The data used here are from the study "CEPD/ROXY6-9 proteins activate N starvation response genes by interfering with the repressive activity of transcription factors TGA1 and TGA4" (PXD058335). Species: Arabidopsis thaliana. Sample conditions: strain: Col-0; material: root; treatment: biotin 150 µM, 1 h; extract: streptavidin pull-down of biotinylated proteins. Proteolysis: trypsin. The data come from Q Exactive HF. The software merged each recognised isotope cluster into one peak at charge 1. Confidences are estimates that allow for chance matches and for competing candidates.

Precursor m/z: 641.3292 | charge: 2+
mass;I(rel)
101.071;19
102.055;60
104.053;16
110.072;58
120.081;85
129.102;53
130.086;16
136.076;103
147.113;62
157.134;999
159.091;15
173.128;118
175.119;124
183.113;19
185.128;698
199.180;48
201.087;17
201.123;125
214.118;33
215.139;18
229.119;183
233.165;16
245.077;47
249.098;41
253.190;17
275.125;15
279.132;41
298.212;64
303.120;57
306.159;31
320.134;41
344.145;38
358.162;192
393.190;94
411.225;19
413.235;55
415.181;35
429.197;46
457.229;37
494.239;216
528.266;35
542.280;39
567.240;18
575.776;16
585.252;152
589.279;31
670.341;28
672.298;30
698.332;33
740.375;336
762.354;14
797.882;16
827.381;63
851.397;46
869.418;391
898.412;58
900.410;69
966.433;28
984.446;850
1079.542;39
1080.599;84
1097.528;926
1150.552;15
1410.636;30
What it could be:
1) AILDEVFTSMR (99%)
Molecular formula: C56H92N14O18S | Calculated mass: 1280.6435 Da | Precursor mass error: +0.3 ppm | Intensity explained: 77% | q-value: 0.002 | Observed mass: 1280.644 Da
Assignments:
* 175.12 = y1
* 306.16 = y2
* 393.19 = y3
* 494.24 = y4
* 740.38 = y6
* 869.42 = y7
* 984.45 = y8
* 1097.53 = y9
* 185.13 = b2
* 298.21 = b3
* 413.24 = b4
* 542.28 = b5
* 966.43 = y8-H2O
* 157.13 = a2
* 201.12 = internal-LD-CO
* 229.12 = internal-LD
* 245.08 = internal-DE
* 344.15 = internal-DEV
* 358.16 = internal-LDE
* 457.23 = internal-LDEV
* 102.06 = immonium E
* 104.05 = immonium M
* 120.08 = immonium F